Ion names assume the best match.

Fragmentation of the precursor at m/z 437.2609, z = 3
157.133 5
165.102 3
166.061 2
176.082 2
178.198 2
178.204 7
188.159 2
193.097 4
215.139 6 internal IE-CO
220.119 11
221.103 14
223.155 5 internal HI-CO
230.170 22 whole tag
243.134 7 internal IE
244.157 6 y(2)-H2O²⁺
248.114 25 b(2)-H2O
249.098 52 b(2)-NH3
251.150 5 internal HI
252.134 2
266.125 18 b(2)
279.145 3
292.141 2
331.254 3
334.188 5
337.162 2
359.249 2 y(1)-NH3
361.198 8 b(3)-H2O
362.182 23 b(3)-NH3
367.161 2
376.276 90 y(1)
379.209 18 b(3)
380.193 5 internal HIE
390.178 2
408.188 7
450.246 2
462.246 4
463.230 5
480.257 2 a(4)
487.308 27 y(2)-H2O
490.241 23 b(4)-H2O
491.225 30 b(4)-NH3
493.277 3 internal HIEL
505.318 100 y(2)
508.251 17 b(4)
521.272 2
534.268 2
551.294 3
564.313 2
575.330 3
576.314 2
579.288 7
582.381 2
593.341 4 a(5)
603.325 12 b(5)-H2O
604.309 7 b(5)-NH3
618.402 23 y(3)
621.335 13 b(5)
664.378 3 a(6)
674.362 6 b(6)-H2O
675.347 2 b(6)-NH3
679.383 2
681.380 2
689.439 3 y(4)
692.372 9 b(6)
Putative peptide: QHIELALEK[TMT6plex]
Posterior probability: 99%
Modified residues: a TMT 6/10/11-plex tag on K9; Bond coverage: 7 of 8; Taxon: Mus musculus; Neutral mass: 1308.761 Da

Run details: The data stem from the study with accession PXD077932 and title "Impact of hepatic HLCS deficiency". Sample species: Mus musculus. Study of how liver-specific loss of the biotin ligase Hlcs, which removes all biotin-dependent carboxylation, changes the liver proteome. Livers of 24 h fasted Hlcs floxed mice injected with eGFP (control) or iCre virus were pooled in one TMT 10-plex set and fractionated into 24 fractions. Recorded for this sample: run type: fraction series; material: liver; genotype: Hlcs floxed; time: 24 h fasted; tmt mix: eGFP-injected control and iCre-injected Hlcs liver knockout; fraction: 19. The proteins were cleaved with trypsin. Measured on Orbitrap Fusion Lumos (HCD).